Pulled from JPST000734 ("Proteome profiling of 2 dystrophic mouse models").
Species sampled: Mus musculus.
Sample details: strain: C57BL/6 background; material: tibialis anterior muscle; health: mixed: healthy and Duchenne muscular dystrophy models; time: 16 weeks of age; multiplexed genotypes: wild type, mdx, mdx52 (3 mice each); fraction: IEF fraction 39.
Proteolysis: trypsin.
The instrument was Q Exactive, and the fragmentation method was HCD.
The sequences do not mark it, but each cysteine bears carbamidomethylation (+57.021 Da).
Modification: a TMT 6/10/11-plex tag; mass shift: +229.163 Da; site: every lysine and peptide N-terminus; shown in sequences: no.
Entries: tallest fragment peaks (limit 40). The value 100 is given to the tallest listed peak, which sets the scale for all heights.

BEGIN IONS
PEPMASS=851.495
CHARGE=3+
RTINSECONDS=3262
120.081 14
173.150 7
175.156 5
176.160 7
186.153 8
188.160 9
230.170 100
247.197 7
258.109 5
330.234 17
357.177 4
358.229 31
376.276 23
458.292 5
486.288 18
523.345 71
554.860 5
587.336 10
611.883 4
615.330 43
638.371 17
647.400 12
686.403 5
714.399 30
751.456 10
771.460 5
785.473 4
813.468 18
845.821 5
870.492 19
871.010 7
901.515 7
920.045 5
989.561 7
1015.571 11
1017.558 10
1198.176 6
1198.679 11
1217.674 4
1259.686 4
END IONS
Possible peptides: {"QQEVVGFLEANKIDFK": 0.99}
Formula: C109[13C]12H193N24[15N]3O32
Theoretical neutral mass: 2551.4619 Da
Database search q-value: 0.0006
From protein: SH3 domain-binding glutamic acid-rich protein (Sh3bgr, Q9WUZ7)
Observed mass: 2551.463 Da
Ion assignments:
* 120.08 = imm(F)
* 230.17 = cleaved tag
* 258.11 = int(QE)
* 330.23 = a1
* 357.18 = int(QEV)
* 358.23 = b1
* 376.28 = y1
* 458.29 = a2
* 486.29 = b2
* 523.35 = y2
* 554.86 = y5++
* 587.34 = a3
* 611.88 = y6++
* 615.33 = b3
* 638.37 = y3
* 647.40 = y7++
* 686.40 = a4
* 714.40 = b4
* 751.46 = y4
* 785.47 = a5
* 813.47 = b5
* 845.82 = parent-NH3+++
* 870.49 = b6
* 901.52 = b12++
* 920.05 = y12++
* 989.56 = a7
* 1015.57 = b14++
* 1017.56 = b7
* 1259.69 = b9